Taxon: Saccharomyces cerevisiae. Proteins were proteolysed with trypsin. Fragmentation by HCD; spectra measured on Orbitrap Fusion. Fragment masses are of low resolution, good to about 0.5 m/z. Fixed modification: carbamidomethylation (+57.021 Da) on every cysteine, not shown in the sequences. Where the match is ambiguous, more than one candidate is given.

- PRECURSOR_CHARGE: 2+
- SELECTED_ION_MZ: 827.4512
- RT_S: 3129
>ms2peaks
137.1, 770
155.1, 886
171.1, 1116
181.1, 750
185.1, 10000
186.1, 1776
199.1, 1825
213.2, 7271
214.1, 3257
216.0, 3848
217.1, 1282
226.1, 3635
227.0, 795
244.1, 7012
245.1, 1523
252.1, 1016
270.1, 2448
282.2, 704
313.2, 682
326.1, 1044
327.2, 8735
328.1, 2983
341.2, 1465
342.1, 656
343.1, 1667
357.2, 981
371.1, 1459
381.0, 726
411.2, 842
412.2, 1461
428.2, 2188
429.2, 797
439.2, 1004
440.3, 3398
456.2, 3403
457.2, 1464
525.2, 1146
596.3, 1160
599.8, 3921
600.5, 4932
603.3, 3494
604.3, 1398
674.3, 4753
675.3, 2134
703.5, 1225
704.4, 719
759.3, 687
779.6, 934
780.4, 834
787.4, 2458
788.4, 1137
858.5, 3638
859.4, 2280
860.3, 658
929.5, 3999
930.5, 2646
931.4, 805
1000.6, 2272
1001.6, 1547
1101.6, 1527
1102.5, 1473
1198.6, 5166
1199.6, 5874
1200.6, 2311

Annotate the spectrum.
* 155.1 = y(1) +K[Label:13C(6)15N(2)]
* 270.1 = y(2) +D
* 440.3 = y(4) +GL
* 603.3 = y(5) +Y
* 674.3 = y(6) +A
* 787.4 = y(7) +I
* 858.5 = y(8) +A
* 929.5 = y(9) +A
* 1000.6 = y(10) +A
* 1101.6 = y(11) +T
* 1198.6 = y(12) +P
* 599.8 = y(12)++
* 213.2 = b(2) +IV
* 327.2 = b(3) +N
* 456.2 = b(4) +E
* 137.1 = y(1)-H2O
* 252.1 = y(2)-H2O
* 439.2 = b(4)-NH3
* 185.1 = a(2)
* 428.2 = a(4)
* 525.2 = a(5)
* 604.3 = y(5) isotope
* 675.3 = y(6) isotope
* 788.4 = y(7) isotope
* 859.4 = y(8) isotope
* 930.5 = y(9) isotope
* 1001.6 = y(10) isotope

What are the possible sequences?
IVNEPTAAAIAYGLDK[Label:13C(6)15N(2)]
How sure: high